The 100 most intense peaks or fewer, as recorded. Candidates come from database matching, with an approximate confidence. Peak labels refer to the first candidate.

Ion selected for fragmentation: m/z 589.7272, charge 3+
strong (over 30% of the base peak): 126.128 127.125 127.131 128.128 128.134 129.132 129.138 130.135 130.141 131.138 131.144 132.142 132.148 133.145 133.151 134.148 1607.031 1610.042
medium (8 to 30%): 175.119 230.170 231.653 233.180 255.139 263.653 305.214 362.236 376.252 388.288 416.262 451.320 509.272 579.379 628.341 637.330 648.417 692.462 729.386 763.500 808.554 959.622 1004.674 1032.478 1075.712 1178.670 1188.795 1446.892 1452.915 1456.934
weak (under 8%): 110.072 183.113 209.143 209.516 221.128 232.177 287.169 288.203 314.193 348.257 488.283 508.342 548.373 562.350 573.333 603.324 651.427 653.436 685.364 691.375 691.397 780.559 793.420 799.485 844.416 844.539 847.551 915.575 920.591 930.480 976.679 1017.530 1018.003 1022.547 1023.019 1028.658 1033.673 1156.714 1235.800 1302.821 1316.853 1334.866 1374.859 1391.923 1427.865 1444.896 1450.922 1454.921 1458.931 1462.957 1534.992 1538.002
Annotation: 451.320 -> y1+; 579.379 -> y2+; 692.462 -> y3+; 763.500 -> y4+; 959.622 -> y6+; 1391.923 -> y7+; 376.252 -> b1+; 808.554 -> b2+; 1004.674 -> b4+; 1075.712 -> b5+; 1188.795 -> b6+; 1316.853 -> b7+; 562.350 -> y2-NH3+; 348.257 -> a1+; 780.559 -> a2+; 976.679 -> a4+; 305.214 -> cleaved tag; 126.128 -> reporter; 127.125 -> reporter; 127.131 -> reporter; 128.128 -> reporter; 128.134 -> reporter; 129.132 -> reporter; 129.138 -> reporter; 130.135 -> reporter; 130.141 -> reporter; 131.138 -> reporter; 131.144 -> reporter; 132.142 -> reporter; 132.148 -> reporter; 133.145 -> reporter; 133.151 -> reporter; 134.148 -> reporter
Ranked matches:
1. (+304.21)-AK(+304.21)PVALQK(+304.21) (confidence 0.99)
Modifications: a TMTpro tag on the N-terminus, a TMTpro tag on K2 and a TMTpro tag on K8 | Formula: C63[13C]21H146N14[15N]6O19 | Precursor mass error: -0.1 ppm | Residues whose order the peaks leave open: P3-V4

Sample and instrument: The origin of the sample is Python bivittatus. Recorded for this sample: material: heart ventricle tissue; mixed: pooled feeding timepoints (TMT multiplex). Protein digestion was performed with trypsin. Data were collected on Q Exactive HF-X. Where isotope peaks gave a fragment's charge, it was converted to its singly charged m/z.